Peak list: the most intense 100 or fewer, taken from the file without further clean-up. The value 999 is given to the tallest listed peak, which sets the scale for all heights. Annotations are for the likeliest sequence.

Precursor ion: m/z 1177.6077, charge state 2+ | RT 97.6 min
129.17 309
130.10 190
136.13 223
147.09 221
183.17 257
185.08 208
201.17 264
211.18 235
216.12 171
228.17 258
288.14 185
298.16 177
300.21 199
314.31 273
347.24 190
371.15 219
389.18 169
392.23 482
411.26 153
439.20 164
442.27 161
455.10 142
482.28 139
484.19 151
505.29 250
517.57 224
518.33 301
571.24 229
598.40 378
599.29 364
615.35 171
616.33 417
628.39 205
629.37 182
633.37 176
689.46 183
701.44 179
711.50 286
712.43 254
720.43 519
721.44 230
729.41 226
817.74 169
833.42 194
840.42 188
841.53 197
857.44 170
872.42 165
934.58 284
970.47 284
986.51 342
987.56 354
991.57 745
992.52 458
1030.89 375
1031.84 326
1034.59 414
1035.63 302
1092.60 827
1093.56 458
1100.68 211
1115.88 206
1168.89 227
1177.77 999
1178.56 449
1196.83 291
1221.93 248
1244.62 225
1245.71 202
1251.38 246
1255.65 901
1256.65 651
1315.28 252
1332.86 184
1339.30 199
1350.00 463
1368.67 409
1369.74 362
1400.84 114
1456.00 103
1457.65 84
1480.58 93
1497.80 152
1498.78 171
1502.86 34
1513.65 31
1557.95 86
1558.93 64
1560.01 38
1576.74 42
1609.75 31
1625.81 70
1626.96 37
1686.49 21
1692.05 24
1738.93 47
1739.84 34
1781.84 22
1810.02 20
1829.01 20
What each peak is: 147.09 y1+ | 392.23 y4+ | 505.29 y5+ | 633.37 y6+ | 720.43 y7+ | 833.42 y8+ | 934.58 y9+ | 991.57 y10+ | 1092.60 y11+ | 1255.65 y12+ | 628.39 y12++ | 1368.67 y13+ | 1497.80 y14+ | 1625.81 y15+ | 1738.93 y16+ | 1810.02 y17+ | 970.47 y18++ | 228.17 b2+ | 616.33 b6+ | 729.41 b7+ | 857.44 b8+ | 986.51 b9+ | 129.17 y1-H2O+ | 201.17 y2-NH3+ | 288.14 y3-NH3+ | 615.35 y6-H2O+ | 211.18 b2-NH3+ | 598.40 b6-H2O+ | 840.42 b8-NH3+ | 1244.62 b11-H2O+ | 701.44 a7+ | 1168.89 precursor-H2O++ | 136.13 imm Y | 721.44 y7+ 13C | 992.52 y10+ 13C | 1093.56 y11+ 13C | 1245.71 b11-H2O+ 13C | 1256.65 y12+ 13C | 1369.74 y13+ 13C | 1498.78 y14+ 13C | 1626.96 y15+ 13C | 1739.84 y16+ 13C
What it could be:
#1 LNTSEALQELYTGTISQISSAK 99%
Chemical formula: C101H168N26O38 | Mass error: -0.2 ppm | Intensity explained: 51% | Protein's organism: Mus musculus | Residues the ladder does not order: L1-N2, T3-S4, S19-A21

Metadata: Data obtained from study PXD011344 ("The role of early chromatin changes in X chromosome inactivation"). Source organism: Mus musculus. Proteins were cut into peptides with trypsin. Peptides were fragmented with HCD and the spectra were recorded on Orbitrap Fusion. MS2 resolution: low (0.5 m/z tolerance).